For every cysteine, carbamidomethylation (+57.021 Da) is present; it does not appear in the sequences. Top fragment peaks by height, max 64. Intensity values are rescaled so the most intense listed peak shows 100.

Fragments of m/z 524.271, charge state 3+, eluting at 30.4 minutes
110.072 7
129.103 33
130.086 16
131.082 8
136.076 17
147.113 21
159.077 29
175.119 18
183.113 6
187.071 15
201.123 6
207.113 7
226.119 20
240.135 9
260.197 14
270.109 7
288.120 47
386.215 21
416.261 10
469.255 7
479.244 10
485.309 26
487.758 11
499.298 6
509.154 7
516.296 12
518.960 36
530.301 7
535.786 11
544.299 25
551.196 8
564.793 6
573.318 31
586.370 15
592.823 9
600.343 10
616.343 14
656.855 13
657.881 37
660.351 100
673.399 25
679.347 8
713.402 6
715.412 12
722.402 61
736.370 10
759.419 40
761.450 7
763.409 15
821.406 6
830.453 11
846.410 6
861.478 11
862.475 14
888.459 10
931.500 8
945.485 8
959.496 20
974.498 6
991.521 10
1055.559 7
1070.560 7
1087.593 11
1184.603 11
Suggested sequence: VNAGTHEVYTLPNR (confident, 99%)
Molecular formula: C68H107N21O22
Monoisotopic mass: 1569.7900 Da
Bonds covered: 10 of 13
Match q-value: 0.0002
Neutral mass: 1569.791 Da
Stretches of unproven order: A3-T5, P12-N13
Ions assigned: y1 at 175.119; y3 at 386.215; y4 at 499.298; y5 at 600.343; y6 at 763.409; y7 at 862.475; y8 at 991.521; y9++ at 564.793; y12++ at 679.347; y13++ at 736.370; y8-NH3 at 974.498; imm. H at 110.072; imm. Y at 136.076

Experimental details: Species of origin: Moorella thermoacetica ATCC 39073. The sample: strain: ATCC 39073. The protein sample was treated with trypsin for digestion. The measurements used Orbitrap Fusion Lumos as the mass spectrometer and HCD for fragmentation.